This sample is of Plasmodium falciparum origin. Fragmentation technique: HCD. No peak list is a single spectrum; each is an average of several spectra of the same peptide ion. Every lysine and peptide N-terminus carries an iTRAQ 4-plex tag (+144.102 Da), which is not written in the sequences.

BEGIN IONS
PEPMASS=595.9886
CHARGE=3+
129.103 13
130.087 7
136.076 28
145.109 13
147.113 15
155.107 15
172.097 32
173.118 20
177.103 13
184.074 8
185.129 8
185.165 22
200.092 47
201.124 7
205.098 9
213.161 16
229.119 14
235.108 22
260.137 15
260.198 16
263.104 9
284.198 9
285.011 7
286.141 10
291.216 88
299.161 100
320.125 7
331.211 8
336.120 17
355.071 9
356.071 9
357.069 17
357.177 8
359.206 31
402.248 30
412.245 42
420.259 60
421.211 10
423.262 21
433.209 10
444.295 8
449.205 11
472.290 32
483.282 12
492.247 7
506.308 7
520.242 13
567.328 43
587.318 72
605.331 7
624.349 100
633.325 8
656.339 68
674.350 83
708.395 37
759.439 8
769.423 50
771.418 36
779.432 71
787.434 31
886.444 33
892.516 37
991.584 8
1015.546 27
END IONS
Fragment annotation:
291.216,y1
420.259,y2
567.328,y3
624.349,y4
771.418,y5
886.444,y6
260.137,b1
359.206,b2
472.290,b3
587.318,b4
674.350,b5
787.434,b6
1015.546,b8
402.248,y2-H2O
656.339,b5-H2O
769.423,b6-H2O
331.211,a2
444.295,a3
759.439,a6
177.103,internal FG-CO
185.165,internal VL-CO
201.124,internal SL
205.098,internal FG
213.161,internal VL
229.119,internal LD
235.108,internal DF-CO
263.104,internal DF
320.125,internal DFG
433.209,internal LDFG
145.109,whole tag
Top candidate: DVLDSLLDFGFEK (0.99)
Modified residues: only the fixed ones
Formula: C77[13C]6H128N16[15N]2O25
Matched intensity: 58%